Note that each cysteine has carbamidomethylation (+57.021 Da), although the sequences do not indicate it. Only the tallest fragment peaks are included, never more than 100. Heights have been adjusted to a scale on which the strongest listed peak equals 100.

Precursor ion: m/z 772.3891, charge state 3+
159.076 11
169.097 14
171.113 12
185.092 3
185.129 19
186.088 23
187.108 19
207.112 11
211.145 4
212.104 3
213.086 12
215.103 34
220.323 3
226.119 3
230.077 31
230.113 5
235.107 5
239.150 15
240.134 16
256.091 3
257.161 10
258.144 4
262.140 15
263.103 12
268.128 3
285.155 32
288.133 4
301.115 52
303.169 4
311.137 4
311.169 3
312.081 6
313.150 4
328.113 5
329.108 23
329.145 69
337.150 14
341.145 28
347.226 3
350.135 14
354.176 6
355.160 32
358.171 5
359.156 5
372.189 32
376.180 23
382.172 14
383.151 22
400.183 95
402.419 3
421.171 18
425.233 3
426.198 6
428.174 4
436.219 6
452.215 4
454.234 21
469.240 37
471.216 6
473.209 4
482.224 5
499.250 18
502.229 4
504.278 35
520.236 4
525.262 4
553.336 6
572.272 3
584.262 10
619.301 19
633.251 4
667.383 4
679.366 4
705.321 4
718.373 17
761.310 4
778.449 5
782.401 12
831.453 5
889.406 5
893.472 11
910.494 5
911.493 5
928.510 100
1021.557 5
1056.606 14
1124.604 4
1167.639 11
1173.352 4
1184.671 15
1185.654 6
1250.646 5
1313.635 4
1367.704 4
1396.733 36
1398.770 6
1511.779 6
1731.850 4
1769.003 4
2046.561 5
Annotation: 262.140 y(2) +DK | 376.180 y(3) +N | 504.278 y(4) +K | 619.301 y(5) +D | 718.373 y(6) +V | 831.453 y(7) +I | 928.510 y(8) +P | 1056.606 y(9) +K | 1184.671 y(10) +Q | 1396.733 y(12) +PD | 1511.779 y(13) +D | 215.103 b(2) +VD | 329.145 b(3) +N | 400.183 b(4) +A | 499.250 b(5) +V | 358.171 y(3)-H2O | 359.156 y(3)-NH3 | 910.494 y(8)-H2O | 911.493 y(8)-NH3 | 1167.639 y(10)-NH3 | 311.137 b(3)-H2O | 382.172 b(4)-H2O | 383.151 b(4)-NH3 | 482.224 b(5)-NH3 | 187.108 a(2) | 372.189 a(4) | 159.076 int(AS) | 171.113 int(AV) | 185.092 int(DP-CO) | 186.088 int(NA) | 207.112 int(SF-CO) | 211.145 int(PI) | 213.086 int(DP) | 230.077 int(DN) | 235.107 int(SF) | 240.134 int(VAS-H2O) | 257.161 int(QK) | 258.144 int(VAS) | 263.103 int(FD) | 285.155 int(NAV) | 301.115 int(DNA) | 328.113 int(DPD) | 341.145 int(PDQ) | 350.135 int(SFD) | 421.171 int(ASFD) | 469.240 int(PDQK) | 553.336 int(PIVDK)
Assignment: VDNAVASFDPDQKPIVDKNDK
Probability correct: 99%
Calculated mass: 2314.1441 Da
Mass error: +0.6 ppm
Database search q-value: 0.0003
From protein: Cytotoxin associated protein A (cagA, C8YSD1)
Residues: 37-57
Observed mass: 2314.145 Da

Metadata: Conditions of this sample: organism: Helicobacter pylori. Digestion was done with trypsin.